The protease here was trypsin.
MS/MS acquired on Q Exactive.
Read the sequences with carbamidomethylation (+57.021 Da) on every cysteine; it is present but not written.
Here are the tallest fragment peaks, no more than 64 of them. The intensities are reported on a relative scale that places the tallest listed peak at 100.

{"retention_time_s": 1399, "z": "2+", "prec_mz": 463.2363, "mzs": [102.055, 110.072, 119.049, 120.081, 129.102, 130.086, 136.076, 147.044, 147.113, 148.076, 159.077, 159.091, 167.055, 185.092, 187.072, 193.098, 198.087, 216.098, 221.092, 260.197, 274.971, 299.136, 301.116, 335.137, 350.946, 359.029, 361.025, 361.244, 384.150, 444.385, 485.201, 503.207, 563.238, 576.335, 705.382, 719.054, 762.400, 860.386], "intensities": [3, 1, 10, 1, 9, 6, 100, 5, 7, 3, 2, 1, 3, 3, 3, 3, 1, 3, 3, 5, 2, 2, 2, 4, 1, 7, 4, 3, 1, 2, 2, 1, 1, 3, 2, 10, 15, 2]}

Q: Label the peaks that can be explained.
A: y1+ = 147.113, y2+ = 260.197, y3+ = 361.244, y5+ = 576.335, y6+ = 705.382, y7+ = 762.400, b2+ = 221.092, y1-H2O+ = 129.102, y1-NH3+ = 130.086, a2+ = 193.098, int. GE-CO = 159.077, int. GE = 187.072, int. NT-H2O = 198.087, int. NT = 216.098, int. GEN = 301.116, imm. E = 102.055, imm. Y = 136.076

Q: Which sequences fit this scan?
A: YGENTTLK
How sure: 99%